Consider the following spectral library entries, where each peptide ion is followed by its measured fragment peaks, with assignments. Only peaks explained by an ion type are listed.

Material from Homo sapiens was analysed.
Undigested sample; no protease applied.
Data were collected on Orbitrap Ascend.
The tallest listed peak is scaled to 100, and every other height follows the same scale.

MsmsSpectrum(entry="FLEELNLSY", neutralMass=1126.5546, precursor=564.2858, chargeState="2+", x=[120.081, 136.076, 182.081, 233.165, 261.160, 269.113, 372.178, 519.246, 729.350, 746.373, 859.462], intensity=[94, 100, 73, 58, 23, 64, 15, 20, 15, 22, 31], ann=["immonium F", "immonium Y", "y1", "a2", "b2", "y2", "LEE internal", "b4", "b6-NH3", "b6", "b7"])
How sure: 0.99

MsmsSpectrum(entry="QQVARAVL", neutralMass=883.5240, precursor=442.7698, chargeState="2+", x=[132.102, 228.146, 239.114, 240.098, 257.124, 339.167, 458.310, 529.346, 565.320, 566.305, 628.415, 636.360, 637.343, 735.428, 736.411, 739.445, 753.441, 756.475], intensity=[11, 6, 16, 26, 5, 12, 12, 57, 10, 34, 100, 8, 37, 23, 36, 9, 38, 9], ann=["y1", "AR internal", "b2-H2O", "b2-NH3", "b2", "b3-NH3", "y4", "y5", "b5-H2O", "b5-NH3", "y6", "b6-H2O", "b6-NH3", "b7-H2O", "b7-NH3", "y7-NH3", "b7", "y7"])
How sure: 0.99